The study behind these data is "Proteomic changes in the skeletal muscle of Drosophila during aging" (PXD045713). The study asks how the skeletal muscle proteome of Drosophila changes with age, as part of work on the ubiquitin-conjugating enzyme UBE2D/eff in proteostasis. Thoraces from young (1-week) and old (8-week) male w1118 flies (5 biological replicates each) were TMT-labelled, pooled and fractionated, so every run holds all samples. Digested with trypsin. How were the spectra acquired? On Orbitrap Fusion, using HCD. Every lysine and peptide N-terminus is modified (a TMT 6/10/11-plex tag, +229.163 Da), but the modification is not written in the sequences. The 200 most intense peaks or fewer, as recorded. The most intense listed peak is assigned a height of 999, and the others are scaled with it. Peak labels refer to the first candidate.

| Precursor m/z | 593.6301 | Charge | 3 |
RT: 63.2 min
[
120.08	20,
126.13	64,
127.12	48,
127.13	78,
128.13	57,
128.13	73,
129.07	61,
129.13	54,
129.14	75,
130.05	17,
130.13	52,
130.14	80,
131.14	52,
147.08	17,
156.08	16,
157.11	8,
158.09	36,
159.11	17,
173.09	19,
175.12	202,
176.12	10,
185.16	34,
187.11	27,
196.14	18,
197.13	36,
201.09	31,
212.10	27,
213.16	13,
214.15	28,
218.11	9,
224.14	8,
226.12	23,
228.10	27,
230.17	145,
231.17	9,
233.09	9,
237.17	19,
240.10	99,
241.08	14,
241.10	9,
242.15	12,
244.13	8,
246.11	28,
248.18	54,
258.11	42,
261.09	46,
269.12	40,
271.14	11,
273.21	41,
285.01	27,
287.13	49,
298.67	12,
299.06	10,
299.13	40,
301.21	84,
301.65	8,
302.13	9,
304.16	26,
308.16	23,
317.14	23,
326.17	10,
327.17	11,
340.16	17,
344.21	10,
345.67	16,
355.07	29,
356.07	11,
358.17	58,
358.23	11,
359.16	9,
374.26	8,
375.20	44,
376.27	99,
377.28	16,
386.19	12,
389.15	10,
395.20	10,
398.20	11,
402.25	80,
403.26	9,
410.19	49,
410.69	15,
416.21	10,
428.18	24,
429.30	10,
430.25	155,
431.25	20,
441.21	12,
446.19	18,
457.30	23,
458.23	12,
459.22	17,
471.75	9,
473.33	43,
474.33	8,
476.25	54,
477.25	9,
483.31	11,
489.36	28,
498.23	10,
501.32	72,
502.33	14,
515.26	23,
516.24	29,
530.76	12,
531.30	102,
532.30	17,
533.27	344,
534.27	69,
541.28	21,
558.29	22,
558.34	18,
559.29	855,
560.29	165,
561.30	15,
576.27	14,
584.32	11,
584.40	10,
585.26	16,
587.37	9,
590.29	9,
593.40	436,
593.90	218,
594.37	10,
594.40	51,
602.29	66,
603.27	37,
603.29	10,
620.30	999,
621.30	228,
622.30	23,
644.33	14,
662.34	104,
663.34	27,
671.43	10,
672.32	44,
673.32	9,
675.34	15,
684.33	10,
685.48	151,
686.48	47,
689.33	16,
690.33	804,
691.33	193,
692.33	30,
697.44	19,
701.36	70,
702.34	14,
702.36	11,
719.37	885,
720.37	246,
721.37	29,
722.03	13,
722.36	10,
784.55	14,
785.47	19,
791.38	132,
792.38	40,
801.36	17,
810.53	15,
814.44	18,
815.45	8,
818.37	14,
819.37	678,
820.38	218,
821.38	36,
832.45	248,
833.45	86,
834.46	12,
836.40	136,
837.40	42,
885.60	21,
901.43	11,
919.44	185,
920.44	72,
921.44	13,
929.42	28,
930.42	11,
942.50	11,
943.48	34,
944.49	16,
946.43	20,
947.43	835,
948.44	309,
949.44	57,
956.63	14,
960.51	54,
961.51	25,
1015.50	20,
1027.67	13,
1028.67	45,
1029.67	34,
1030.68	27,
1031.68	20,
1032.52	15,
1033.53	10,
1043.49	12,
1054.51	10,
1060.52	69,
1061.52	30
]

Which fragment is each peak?
- y6+, 620.30
- y7+, 719.37
- b3+, 559.29
- b6+, 947.43
- b4+, 690.33
- b5+, 819.37
- y5+, 533.27
- b6+ iso1, 948.44
- y8+, 832.45
- y7+ iso1, 720.37
- y6+ iso1, 621.30
- b5+ iso1, 820.38
- y1+, 175.12
- b4+ iso1, 691.33
- a6+, 919.44
- b3+ iso1, 560.29
- b2+, 430.25
- intact tag, 230.17
- a5+, 791.38
- a4+, 662.34
- a3+, 531.30
- internal-EQ-H2O, 240.10
- y8+ iso1, 833.45
- b1+, 301.21
- a2+, 402.25
- reporter ion, 130.14
- reporter ion, 127.13
- reporter ion, 129.14
- reporter ion, 128.13
- a6+ iso1, 920.44
- y7-H2O+, 701.36
- b7+, 1060.52
- y5+ iso1, 534.27
- y6-H2O+, 602.29
- reporter ion, 126.13
- y3-NH3+, 358.17
- b6+ iso2, 949.44
- reporter ion, 128.13
- y9+, 960.51
- y4+, 476.25
- reporter ion, 129.13
- reporter ion, 130.13
- reporter ion, 131.14
- y2-NH3+, 287.13
- reporter ion, 127.12
- internal-EM, 261.09
- b4-H2O+, 672.32
- y3+, 375.20
- internal-EQ, 258.11
- a1+, 273.21
- a5+ iso1, 792.38
- y6-NH3+, 603.27
- y1-NH3+, 158.09
- b5+ iso2, 821.38
- internal-IV-CO, 185.16
- y9-NH3+, 943.48
- internal-AE, 201.09
- b7+ iso1, 1061.52
- b4+ iso2, 692.33
- y7+ iso2, 721.37
- y5-NH3+, 516.24
- internal-QI-CO, 214.15
- internal-SGT, 246.11
- b6-H2O+, 929.42
- internal-VS, 187.11
- internal-SGT-H2O, 228.10
- a4+ iso1, 663.34
- y2+, 304.16
- y9+ iso1, 961.51
- internal-VSG-H2O, 226.12
- y6+ iso2, 622.30
- y5-H2O+, 515.26
- internal-SGTA, 317.14
- b3-H2O+, 541.28
- b2+ iso1, 431.25
- internal-TA, 173.09
- y8-H2O+, 814.44
- b5-H2O+, 801.36
- a3+ iso1, 532.30
- y4-NH3+, 459.22
- internal-VS-CO, 159.11
- y9-NH3+ iso1, 944.49
- b3+ iso2, 561.30
- a7+, 1032.52
- y7-NH3+, 702.34
- a6+ iso2, 921.44
- internal-IV, 213.16
- y4-H2O+, 458.23
- internal-QI, 242.15
- b7-NH3+, 1043.49
- y8+ iso2, 834.46
- y9-H2O+, 942.50
- b6-H2O+ iso1, 930.42
- y7-H2O+ iso1, 702.36
- y1+ iso1, 176.12
- y6-H2O+ iso1, 603.29
- internal-MEQ, 389.15
- a7+ iso1, 1033.53
- internal-TAE, 302.13
- internal-EM-CO, 233.09
- a2+ iso1, 403.26
- internal-EQ-H2O iso1, 241.10
- internal-GTAE, 359.16
- y9-H2O++, 471.75
- b4-H2O+ iso1, 673.32
- y4+ iso1, 477.25
- intact tag iso1, 231.17
- y1-H2O+, 157.11
- internal-VSG, 244.13
- y6-H2O++, 301.65
- y8-H2O+ iso1, 815.45

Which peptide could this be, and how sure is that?
AEEMEQIVSGTAER [secure]